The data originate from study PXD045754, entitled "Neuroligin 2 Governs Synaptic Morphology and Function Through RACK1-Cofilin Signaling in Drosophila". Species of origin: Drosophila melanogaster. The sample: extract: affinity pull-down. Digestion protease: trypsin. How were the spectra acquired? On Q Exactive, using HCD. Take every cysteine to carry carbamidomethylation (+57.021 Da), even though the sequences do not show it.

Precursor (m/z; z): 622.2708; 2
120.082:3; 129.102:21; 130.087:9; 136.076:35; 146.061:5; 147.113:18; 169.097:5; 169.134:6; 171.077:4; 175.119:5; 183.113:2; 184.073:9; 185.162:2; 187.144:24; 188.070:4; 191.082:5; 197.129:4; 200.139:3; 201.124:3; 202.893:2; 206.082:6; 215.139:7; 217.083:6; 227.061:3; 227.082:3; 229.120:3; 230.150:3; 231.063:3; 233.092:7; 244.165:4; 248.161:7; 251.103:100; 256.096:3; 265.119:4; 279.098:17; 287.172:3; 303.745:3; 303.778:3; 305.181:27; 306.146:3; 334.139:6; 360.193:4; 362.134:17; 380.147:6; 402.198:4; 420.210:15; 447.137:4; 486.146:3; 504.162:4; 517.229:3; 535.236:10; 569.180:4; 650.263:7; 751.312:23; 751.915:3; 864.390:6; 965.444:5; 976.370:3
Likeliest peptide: DYTLTDDDGTK
Assignment confidence: almost certain, 99%
Molecular formula: C51H78N12O24; Mass error: +1.5 ppm; Bond coverage: 9 of 10; Protein: Cytochrome P450 9b2 (Cyp9b2, Q9V4I1); Location: 381-391; Protein's organism: Drosophila melanogaster; Measured neutral mass: 1242.527 Da; Residues the ladder does not order: D1-Y2
Peak labels:
147.113 y1 +K
248.161 y2 +T
305.181 y3 +G
420.210 y4 +D
535.236 y5 +D
650.263 y6 +D
751.312 y7 +T
864.390 y8 +L
965.444 y9 +T
279.098 b2 +DY
380.147 b3 +T
129.102 y1-H2O
130.087 y1-NH3
230.150 y2-H2O
287.172 y3-H2O
402.198 y4-H2O
517.229 y5-H2O
362.134 b3-H2O
251.103 a2
187.144 int. TL-CO
197.129 int. TL-H2O
215.139 int. TL
217.083 int. TD
231.063 int. DD
265.119 int. YT
447.137 int. TDDD
136.076 immonium Y